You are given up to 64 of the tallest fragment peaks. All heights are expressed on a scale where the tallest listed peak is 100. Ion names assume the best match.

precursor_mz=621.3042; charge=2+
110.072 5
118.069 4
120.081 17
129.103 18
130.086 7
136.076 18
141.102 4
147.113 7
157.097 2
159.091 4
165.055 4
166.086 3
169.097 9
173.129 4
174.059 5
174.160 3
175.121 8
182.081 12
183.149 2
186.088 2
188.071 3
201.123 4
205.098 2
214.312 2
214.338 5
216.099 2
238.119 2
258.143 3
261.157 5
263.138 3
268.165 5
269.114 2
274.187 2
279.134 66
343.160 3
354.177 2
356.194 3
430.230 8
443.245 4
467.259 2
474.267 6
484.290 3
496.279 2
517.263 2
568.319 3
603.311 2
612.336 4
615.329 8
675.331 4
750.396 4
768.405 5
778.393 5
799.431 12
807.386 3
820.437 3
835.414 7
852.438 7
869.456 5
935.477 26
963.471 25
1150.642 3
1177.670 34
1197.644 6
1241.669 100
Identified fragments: 136.08: imm(Y) | 182.08: y1 | 279.13: y2 | 354.18: b3-NH3 | 467.26: b4-NH3 | 484.29: b4 | 615.33: b5 | 750.40: a6 | 778.39: b6 | 835.41: b7 | 935.48: a8 | 963.47: b8
Top hit: DRVLMYGQPY (99%)
Mods: none; Monoisotopic mass: 1240.5910 Da; Error: +2.3 ppm; Bonds covered: 6 of 9; Species: Mus musculus; Neutral mass: 1240.594 Da; Cleavage: one end was not made by the enzyme; Order not fixed by the main ion series: D1-L4

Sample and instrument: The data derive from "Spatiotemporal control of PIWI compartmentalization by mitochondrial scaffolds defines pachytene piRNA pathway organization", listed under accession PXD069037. Sample: Mus musculus. Sample details: material: testis; genotype: wild type; time: adult; extract: immunoprecipitate. Cleavage enzyme: trypsin. The instrument was Q Exactive. Charge deconvolution was applied to those fragments whose charge was readable.